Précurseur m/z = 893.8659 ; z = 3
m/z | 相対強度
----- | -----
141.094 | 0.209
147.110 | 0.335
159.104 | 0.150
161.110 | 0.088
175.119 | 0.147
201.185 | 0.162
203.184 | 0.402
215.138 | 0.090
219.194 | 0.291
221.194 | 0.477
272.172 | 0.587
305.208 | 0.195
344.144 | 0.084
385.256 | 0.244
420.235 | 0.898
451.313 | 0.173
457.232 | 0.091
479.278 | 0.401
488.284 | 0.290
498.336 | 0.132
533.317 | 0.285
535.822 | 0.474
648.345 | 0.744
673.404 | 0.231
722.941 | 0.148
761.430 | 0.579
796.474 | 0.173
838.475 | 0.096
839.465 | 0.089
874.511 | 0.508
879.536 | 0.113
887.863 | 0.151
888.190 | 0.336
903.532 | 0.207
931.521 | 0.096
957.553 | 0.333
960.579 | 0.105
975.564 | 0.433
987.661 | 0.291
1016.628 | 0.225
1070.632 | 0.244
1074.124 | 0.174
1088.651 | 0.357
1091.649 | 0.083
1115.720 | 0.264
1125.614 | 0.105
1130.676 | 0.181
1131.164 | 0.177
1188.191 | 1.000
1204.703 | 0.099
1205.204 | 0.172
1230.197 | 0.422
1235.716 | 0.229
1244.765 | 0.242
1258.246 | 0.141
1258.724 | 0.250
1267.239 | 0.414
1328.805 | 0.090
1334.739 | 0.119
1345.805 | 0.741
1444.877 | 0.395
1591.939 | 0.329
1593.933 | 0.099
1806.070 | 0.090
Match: [iTRAQ8plex]-DIDLLTLFVTEQGK[iTRAQ8plex]ILPR (99%)
PTMs: an iTRAQ 8-plex tag on the N-terminus and an iTRAQ 8-plex tag on K14
Elemental formula: C109[13C]14H207N29[15N]2O34
Matched intensity: 60%
Bonds covered: 16 of 17
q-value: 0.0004
From protein: Small ribosomal subunit protein bS18c (rps18, A0T0D4)
Position in protein: 21-38
Matched peaks:
y1: 175.119
y2: 272.172
y3: 385.256
y4: 498.336
y6: 987.661
y7: 1115.720
y8: 1244.765
y9: 1345.805
y9(2+): 673.404
y10: 1444.877
y10(2+): 722.941
y11: 1591.939
y11(2+): 796.474
y13: 1806.070
y13(2+): 903.532
y15(2+): 1016.628
y16(2+): 1074.124
y17(2+): 1130.676
b1: 420.235
b2: 533.317
b3: 648.345
b4: 761.430
b5: 874.511
b6: 975.564
b7: 1088.651
b8: 1235.716
b14(2+): 1091.649
b16(2+): 1204.703
y9-17: 1328.805
b6-18: 957.553
b7-18: 1070.632
parent-18(3+): 887.863
parent-17(3+): 888.190
int(LT): 215.138
b16(2+) M+1: 1205.204

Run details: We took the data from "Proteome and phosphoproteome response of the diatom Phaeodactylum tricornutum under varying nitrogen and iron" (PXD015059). The sample comes from Phaeodactylum tricornutum. Sample conditions: material: cells. Enzymatic digestion was performed using trypsin. Which instrument? LTQ Orbitrap Velos.